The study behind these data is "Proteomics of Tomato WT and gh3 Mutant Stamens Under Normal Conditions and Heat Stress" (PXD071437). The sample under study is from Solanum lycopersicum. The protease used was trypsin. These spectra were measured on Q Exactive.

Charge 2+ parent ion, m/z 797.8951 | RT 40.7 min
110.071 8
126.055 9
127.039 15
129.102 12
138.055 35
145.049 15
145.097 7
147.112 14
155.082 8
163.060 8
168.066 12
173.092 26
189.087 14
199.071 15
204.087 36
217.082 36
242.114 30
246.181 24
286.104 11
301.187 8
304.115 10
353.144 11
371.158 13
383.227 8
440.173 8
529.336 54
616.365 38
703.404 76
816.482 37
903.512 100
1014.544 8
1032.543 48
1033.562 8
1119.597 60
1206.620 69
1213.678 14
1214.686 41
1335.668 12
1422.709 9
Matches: {"ATSESSESLSSPSVVK": "99%"}
Molecular formula: C65H111N17O29
Mass error: +1.4 ppm
Bond coverage: 12 of 15
Protein match: Cyanobacterial aminoacyl-tRNA synthetase CAAD domain-containing protein (A0A3Q7GZK4)
Location: 107-122
Residues whose order the peaks leave open: A1-T2, P12-V14
Annotated peaks: 129.102 = y1-H2O, 145.097 = a2, 147.112 = y1, 155.082 = b2-H2O, 173.092 = b2, 189.087 = internal-TS, 199.071 = internal-SE-H2O, 217.082 = internal-SE, 242.114 = b3-H2O, 246.181 = y2, 286.104 = internal-SES-H2O, 304.115 = internal-SES, 371.158 = b4-H2O, 383.227 = internal-PSVV, 529.336 = y5, 616.365 = y6, 703.404 = y7, 816.482 = y8, 903.512 = y9, 1014.544 = y10-H2O, 1032.543 = y10, 1119.597 = y11, 1206.620 = y12, 1335.668 = y13, 1422.709 = y14